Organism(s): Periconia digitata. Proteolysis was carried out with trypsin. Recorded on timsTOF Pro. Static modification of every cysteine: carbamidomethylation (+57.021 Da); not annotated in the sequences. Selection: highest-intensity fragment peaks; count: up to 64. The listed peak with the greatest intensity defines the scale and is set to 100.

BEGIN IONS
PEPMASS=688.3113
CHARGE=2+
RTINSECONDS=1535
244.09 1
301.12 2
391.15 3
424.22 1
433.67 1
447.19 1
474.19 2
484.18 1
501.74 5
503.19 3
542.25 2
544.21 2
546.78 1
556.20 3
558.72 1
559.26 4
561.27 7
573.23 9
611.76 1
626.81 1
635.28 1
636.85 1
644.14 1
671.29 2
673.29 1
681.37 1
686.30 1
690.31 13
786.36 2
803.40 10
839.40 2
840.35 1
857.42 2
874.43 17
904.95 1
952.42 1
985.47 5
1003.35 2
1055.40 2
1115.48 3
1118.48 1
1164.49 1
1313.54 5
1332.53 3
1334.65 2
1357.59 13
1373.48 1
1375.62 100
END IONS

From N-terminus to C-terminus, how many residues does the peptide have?
Length: 11 residues.

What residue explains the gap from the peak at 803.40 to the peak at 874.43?
The peaks are 71.03 apart, matching alanine (A) with residue mass 71.04.

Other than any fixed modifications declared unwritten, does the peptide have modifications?
Yes, report cyclisation to pyroglutamate on the N-terminus.

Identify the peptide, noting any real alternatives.
(pyro)-QFDQAIEHYNK - 99%

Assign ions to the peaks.
- y3, 424.22
- y4, 561.27
- y5, 690.31
- y6, 803.40
- y7, 874.43
- y8(2+), 501.74
- y9(2+), 559.26
- b5, 573.23
- b6, 686.30
- b8, 952.42
- b9, 1115.48
- y5-NH3, 673.29
- y6-NH3, 786.36
- y7-NH3, 857.42
- y8-NH3, 985.47
- b4-H2O, 484.18
- b5-NH3, 556.20
- parent, 1375.62
- internal EHYN, 544.21

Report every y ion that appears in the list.
y3, y4, y5, y6, y7, y8 and y9.

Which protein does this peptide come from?
STI1 domain-containing protein (PDIGIT_LOCUS7499, A0A9W4UFL4), residues 272 to 282.